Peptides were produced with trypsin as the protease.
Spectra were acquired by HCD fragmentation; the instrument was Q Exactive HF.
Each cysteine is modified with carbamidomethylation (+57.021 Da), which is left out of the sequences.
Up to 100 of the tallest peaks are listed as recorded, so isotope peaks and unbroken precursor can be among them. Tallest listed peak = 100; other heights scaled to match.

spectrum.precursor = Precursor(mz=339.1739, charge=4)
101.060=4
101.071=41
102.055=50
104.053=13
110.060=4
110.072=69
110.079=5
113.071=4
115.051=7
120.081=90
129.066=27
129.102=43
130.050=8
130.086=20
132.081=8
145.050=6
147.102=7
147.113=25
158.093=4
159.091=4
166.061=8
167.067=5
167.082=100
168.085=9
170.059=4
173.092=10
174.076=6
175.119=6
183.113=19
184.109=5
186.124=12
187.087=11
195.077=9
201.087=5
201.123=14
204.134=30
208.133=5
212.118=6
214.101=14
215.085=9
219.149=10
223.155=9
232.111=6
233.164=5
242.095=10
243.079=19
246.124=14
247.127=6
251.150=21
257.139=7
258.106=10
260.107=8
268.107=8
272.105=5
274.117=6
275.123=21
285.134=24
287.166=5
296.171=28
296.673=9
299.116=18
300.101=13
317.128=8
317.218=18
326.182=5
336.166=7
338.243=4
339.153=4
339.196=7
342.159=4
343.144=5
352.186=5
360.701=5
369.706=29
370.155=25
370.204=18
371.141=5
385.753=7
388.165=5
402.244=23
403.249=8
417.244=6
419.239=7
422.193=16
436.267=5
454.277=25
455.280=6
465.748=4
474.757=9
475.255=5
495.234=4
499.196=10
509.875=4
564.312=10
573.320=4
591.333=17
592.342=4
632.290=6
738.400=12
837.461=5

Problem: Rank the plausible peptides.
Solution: QMGAEVFHHLGK
Assignment confidence: confident, 99%

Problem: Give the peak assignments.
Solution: 120.081: imm F | 110.072: imm H | 102.055: imm E | 129.102: y1-H2O | 101.071: a1 | 204.134: y2 | 369.706: y6 2+ | 296.171: y5 2+ | 129.066: int. GA | 370.155: b4-H2O | 454.277: y4 | 147.113: y1 | 285.134: int. FH | 275.123: int. HH | 251.150: int. HL | 130.086: y1-NH3 | 243.079: b2-NH3 | 317.218: y3 | 299.116: b3-H2O | 370.204: y6 2+ isotope | 591.333: y5 | 422.193: int. FHH | 104.053: imm M | 300.101: b3-NH3 | 738.400: y6 | 186.124: y2-H2O | 499.196: b5-H2O | 242.095: b2-H2O | 258.106: int. GAE | 173.092: int. AE-CO | 223.155: int. HL-CO | 296.673: y5 2+ isotope | 474.757: y8-H2O 2+ | 260.107: b2 | 317.128: b3 | 419.239: y7 2+ | 257.139: int. FH-CO | 455.280: y4 isotope | 232.111: a2 | 388.165: b4 | 475.255: y8-H2O 2+ isotope | 371.141: b4-NH3 | 201.087: int. AE | 436.267: y4-H2O | 592.342: y5 isotope

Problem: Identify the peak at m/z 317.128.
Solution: The peak at m/z 317.128 is assigned to b3, which represents the first 3 residues (QMG), charge 1+.

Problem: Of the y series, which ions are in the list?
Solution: y1, y2, y3, y4, y5, y6 and y7.